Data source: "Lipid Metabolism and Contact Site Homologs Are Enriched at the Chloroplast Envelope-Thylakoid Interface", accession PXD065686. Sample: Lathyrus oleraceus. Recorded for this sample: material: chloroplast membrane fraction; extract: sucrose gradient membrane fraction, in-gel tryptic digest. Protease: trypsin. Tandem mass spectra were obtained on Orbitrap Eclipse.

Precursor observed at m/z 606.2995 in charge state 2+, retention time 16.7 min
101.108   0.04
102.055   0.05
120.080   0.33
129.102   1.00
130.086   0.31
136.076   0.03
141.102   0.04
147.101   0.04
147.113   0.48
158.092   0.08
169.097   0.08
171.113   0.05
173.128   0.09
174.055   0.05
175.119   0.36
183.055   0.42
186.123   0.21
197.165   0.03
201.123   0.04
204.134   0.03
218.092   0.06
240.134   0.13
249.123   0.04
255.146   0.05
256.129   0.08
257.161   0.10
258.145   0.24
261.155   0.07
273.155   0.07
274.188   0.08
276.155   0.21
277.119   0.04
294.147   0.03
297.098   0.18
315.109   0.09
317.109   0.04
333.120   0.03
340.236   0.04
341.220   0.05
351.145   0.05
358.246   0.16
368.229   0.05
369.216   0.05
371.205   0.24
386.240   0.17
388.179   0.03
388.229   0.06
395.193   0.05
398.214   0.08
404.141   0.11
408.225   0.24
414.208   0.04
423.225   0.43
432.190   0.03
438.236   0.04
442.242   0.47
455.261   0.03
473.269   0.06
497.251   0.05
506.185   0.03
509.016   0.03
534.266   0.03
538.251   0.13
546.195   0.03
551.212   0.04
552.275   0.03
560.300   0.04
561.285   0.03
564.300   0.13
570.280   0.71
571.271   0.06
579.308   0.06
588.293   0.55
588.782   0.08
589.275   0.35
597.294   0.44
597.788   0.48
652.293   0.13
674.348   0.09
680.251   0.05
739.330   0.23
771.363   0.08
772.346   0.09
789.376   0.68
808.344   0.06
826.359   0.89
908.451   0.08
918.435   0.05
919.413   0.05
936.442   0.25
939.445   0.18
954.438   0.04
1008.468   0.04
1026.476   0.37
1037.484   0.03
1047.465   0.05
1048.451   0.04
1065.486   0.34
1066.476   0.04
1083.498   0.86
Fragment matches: 147.113: y1 | 276.155: y2 | 423.225: y3 | 538.251: y4 | 652.293: y5 | 739.330: y6 | 826.359: y7 | 939.445: y8 | 1026.476: y9 | 1083.498: y10 | 186.123: b2 | 273.155: b3 | 386.240: b4 | 473.269: b5 | 560.300: b6 | 674.348: b7 | 789.376: b8 | 395.193: b8 2+ | 936.442: b9 | 1065.486: b10 | 129.102: y1-H2O | 130.086: y1-NH3 | 258.145: y2-H2O | 808.344: y7-H2O | 1008.468: y9-H2O | 1066.476: y10-NH3 | 169.097: b2-NH3 | 255.146: b3-H2O | 256.129: b3-NH3 | 368.229: b4-H2O | 369.216: b4-NH3 | 455.261: b5-H2O | 771.363: b8-H2O | 772.346: b8-NH3 | 918.435: b9-H2O | 919.413: b9-NH3 | 1047.465: b10-H2O | 1048.451: b10-NH3 | 101.108: a1 | 358.246: a4 | 908.451: a9 | 1037.484: a10 | 597.294: p-H2O 2+ | 597.788: p-NH3 2+ | 173.128: int. SI-CO | 201.123: int. SI | 249.123: int. FE-CO | 277.119: int. FE | 317.109: int. SND | 404.141: int. SSND | 102.055: imm(E) | 120.080: imm(F)
Top hit: KGSISSNDFEK
Match confidence: almost certain
Chemical formula: C51H82N14O20
Calculated mass: 1210.5830 Da
Error: +1.2 ppm
Matched intensity: 65%
Backbone bonds with an ion: 10 of 10